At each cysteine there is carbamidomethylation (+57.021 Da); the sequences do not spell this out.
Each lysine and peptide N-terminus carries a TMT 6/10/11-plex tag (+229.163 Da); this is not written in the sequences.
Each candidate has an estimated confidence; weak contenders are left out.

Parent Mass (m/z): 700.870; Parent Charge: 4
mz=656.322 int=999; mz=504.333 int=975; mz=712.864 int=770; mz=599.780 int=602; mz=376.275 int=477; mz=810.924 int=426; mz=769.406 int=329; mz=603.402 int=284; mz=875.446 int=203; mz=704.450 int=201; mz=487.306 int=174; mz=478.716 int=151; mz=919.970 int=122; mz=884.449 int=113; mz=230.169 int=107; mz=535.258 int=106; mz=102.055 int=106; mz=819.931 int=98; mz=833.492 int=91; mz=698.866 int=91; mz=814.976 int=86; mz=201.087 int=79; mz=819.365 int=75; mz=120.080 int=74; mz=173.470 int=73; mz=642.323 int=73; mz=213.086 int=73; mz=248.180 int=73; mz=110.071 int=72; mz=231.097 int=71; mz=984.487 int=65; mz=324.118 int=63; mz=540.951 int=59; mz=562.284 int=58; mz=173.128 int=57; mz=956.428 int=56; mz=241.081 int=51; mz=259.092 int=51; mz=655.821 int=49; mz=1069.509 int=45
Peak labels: y1 376.275, y2 504.333, y3 603.402, y4 704.450, y5 833.492, b3 562.284, b5 819.365, b6 956.428, b6++ 478.716, b7 1069.509, b7++ 535.258, b8++ 599.780, b9++ 656.322, b10++ 712.864, b11++ 769.406, b12++ 819.931, b13++ 884.449, b14++ 919.970, b15++ 984.487, y2-NH3 487.306, b12-H2O++ 810.924, b13-H2O++ 875.446, internal-EA 201.087, internal-TE-H2O 213.086, internal-TE 231.097, internal-EE-H2O 241.081, internal-EE 259.092, imm(E) 102.055, imm(H) 110.071, cleaved tag 230.169
Peptide call: MSNPCHIELILTEAEETVQK
Conf.: very high
Mods: only the fixed ones | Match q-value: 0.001 | Organism: Chaetomium thermophilum | Termini: one end was not made by the enzyme

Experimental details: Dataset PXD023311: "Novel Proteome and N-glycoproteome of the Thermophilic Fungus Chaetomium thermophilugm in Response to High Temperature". The sample material stems from Thermochaetoides thermophila. Conditions of this sample: strain: CGMCC 3.17990; material: mycelium; medium: CCM medium; time: 3 days growth; temperature: 30, 50 and 55 °C mixed in one TMT set; fraction: 13. Protease: trypsin. Fragmentation: HCD; instrument: Q Exactive Plus.